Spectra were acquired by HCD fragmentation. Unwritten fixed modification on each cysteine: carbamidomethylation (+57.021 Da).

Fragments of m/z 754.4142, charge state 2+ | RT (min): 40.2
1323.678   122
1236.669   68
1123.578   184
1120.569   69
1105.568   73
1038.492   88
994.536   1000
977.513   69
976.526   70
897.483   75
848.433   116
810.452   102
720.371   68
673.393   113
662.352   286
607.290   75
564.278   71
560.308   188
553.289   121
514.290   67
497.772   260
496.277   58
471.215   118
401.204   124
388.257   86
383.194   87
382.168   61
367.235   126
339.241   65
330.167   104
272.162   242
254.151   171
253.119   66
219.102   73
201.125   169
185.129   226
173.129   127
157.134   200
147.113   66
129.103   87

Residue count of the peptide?
It has 14 residues.

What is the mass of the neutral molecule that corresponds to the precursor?
1506.814 Da; that is (m/z − 1.00728) times 2.

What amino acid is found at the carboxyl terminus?
K = lysine.

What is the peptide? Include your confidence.
ALSLEPSHIGDLQK (prob. 99%)

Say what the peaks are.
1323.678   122 n/a
1236.669   68 y11
1123.578   184 y10
1120.569   69 b11
1105.568   73 y10-H2O
1038.492   88 n/a
994.536   1000 y9
977.513   69 y9-NH3
976.526   70 y9-H2O
897.483   75 y8
848.433   116 n/a
810.452   102 y7
720.371   68 n/a
673.393   113 y6
662.352   286 y12^2
607.290   75 internal PSHIGD
564.278   71 n/a
560.308   188 y5
553.289   121 y10-H2O^2
514.290   67 b5
497.772   260 y9^2
496.277   58 b5-H2O
471.215   118 n/a
401.204   124 n/a
388.257   86 y3
383.194   87 n/a
382.168   61 n/a
367.235   126 b4-H2O
339.241   65 n/a
330.167   104 internal SLE
272.162   242 b3
254.151   171 b3-H2O
253.119   66 n/a
219.102   73 n/a
201.125   169 internal LS
185.129   226 b2
173.129   127 internal LS-CO
157.134   200 a2
147.113   66 y1
129.103   87 y1-H2O

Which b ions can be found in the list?
b2, b3, b5 and b11.

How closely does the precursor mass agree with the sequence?
Calculation gives m/z 754.4094, hence an error of +6.4 ppm.

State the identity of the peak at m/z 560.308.
The peak at m/z 560.308 is the ion y5, which here means the last 5 residues (GDLQK), charge 1+.

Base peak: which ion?
The peak at m/z 994.536 belongs to y9, i.e. the last 9 residues (PSHIGDLQK), charge 1+.